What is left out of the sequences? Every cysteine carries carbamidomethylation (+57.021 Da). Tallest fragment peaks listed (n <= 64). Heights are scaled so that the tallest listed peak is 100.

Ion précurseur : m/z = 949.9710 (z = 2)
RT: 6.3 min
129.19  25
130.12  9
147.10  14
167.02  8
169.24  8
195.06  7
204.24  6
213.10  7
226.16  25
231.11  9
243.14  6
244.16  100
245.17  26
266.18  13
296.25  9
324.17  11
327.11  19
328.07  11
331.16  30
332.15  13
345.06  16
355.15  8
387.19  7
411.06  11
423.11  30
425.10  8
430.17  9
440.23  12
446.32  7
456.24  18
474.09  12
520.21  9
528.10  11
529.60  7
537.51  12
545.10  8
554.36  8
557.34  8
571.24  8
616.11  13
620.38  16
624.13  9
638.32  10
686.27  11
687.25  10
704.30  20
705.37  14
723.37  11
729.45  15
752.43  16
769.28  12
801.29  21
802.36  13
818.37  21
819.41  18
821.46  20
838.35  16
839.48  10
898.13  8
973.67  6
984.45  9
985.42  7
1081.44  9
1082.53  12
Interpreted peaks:
- y1, 147.10
- y3, 331.16
- y9, 984.45
- y10, 1081.44
- b3, 345.06
- b4, 474.09
- b6, 704.30
- b7, 818.37
- y1-H2O, 129.19
- b3-H2O, 327.11
- b4-H2O, 456.24
- b5-H2O, 557.34
- b6-H2O, 686.27
- b7-NH3, 801.29
- a4, 446.32
- b2-H2O or y2-H2O, 226.16
- y2 or b2, 244.16
- b7-NH3 isotope, 802.36
Call: KDTETENPPVENTLSPK - 0.99
Calculated mass: 1897.9269 Da; Precursor error: +0.3 ppm; Backbone bonds with an ion: 7 of 16; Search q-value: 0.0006

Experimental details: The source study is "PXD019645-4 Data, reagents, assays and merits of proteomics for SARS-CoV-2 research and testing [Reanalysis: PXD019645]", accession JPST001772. Proteins were cut into peptides with trypsin. Instrument used: Orbitrap Fusion Lumos. Expect fragment mass errors of up to 0.5 m/z.